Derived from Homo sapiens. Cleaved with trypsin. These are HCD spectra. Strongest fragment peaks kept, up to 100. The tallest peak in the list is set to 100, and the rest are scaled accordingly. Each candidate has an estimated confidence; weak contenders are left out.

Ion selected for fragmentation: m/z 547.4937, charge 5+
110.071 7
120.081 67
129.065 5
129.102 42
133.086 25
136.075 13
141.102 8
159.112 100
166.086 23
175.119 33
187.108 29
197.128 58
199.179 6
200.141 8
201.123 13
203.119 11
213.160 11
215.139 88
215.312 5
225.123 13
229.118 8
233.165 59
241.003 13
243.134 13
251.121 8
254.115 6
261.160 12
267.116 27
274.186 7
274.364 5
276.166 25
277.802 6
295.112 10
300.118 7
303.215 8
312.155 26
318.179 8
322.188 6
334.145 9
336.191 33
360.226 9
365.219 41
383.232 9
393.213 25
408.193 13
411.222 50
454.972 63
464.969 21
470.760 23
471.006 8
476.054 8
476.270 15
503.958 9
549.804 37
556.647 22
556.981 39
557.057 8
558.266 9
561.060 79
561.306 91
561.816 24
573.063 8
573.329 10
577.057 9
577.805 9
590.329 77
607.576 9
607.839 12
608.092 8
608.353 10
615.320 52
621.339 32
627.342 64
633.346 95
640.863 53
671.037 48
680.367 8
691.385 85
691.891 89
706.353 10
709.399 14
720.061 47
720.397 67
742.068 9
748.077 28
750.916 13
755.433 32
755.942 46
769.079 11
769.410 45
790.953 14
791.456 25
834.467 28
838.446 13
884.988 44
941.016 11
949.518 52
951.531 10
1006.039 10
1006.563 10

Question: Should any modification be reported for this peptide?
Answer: Yes, record oxidation on M5.

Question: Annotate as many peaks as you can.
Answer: Imm-F 120.081 | Imm-Y 136.075 | y1 175.119 | a2 215.139 | b2-H2O 225.123 | b2 243.134 | b3-H2O 312.155 | int. SVM[Oxidation] 334.145 | int. M[Oxidation]FI 408.193 | b4-H2O 411.222 | y12(3+) 503.958 | y14(3+) 556.647 | y14(3+)+i 556.981 | y15(3+) 590.329 | y16(3+) 633.346 | y10(2+) 640.863 | y17(3+) 671.037 | y11(2+) 691.385 | y11(2+)+i 691.891 | y18(3+) 720.061 | y18(3+)+i 720.397 | y12(2+) 755.433 | y12(2+)+i 755.942 | y19(3+) 769.079 | y13(2+) 790.953 | y13(2+)+i 791.456 | y14(2+) 834.467 | y15(2+) 884.988 | y16(2+) 949.518

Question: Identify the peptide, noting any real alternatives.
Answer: ELSVM[Oxidation]FIETSAKTGYNVKQLFRR (almost certain, 99%)

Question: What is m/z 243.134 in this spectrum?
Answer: At m/z 243.134 the ion is b2, which denotes the first 2 residues (EL), charge 1+.

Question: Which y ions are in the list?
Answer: y1, y10, y11, y12, y13, y14, y15, y16, y17, y18 and y19.

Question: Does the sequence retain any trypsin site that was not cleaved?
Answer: 3 missed, following K12, K18 and R22.

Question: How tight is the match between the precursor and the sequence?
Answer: By calculation the m/z is 547.4937, which means an error of +0.1 ppm.